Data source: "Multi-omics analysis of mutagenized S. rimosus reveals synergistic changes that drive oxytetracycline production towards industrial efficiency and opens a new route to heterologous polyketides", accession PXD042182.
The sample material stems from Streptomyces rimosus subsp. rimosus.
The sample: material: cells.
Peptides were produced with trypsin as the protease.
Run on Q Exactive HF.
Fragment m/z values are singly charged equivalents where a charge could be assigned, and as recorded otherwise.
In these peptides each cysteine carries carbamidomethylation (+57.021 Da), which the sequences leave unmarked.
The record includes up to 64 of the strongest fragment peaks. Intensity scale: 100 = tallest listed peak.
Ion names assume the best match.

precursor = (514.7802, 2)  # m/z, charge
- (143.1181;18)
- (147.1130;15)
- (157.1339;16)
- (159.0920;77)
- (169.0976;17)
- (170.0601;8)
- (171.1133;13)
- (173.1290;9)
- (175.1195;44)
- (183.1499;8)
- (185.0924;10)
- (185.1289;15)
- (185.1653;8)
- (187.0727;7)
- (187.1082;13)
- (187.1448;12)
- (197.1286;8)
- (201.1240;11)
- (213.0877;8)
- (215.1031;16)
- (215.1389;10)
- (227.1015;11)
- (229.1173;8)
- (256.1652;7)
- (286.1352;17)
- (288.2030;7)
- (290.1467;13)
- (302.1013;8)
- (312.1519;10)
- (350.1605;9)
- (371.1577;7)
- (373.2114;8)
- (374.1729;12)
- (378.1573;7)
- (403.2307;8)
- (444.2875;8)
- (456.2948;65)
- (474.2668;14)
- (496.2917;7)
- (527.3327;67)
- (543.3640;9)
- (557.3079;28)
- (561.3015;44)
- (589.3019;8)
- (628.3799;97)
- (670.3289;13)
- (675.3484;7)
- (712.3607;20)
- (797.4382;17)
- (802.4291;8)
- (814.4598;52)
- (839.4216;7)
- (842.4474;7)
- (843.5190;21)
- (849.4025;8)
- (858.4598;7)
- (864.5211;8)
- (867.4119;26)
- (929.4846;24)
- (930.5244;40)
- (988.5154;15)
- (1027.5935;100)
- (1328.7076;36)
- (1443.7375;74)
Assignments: 175.1195 y1, 288.2030 y2, 456.2948 y4, 527.3327 y5, 628.3799 y6, 814.4598 y7, 929.4846 y8, 215.1031 b2, 797.4382 y7-NH3, 187.1082 a2, 159.0920 imm W
Leading candidate: VDWTAPALR, almost certain, 99%
Chemical formula: C47H73N13O13
Theoretical neutral mass: 1027.5451 Da
Precursor mass error: +0.7 ppm
Cleavages seen: 7 of 8
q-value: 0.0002
From protein: Methionyl-tRNA formyltransferase (fmt, A0ABY3ZBV3)
Protein positions: 212-220
Taxon: Streptomyces rimosus
Precursor neutral mass: 1027.546 Da
Residues whose order the peaks leave open: P6-A7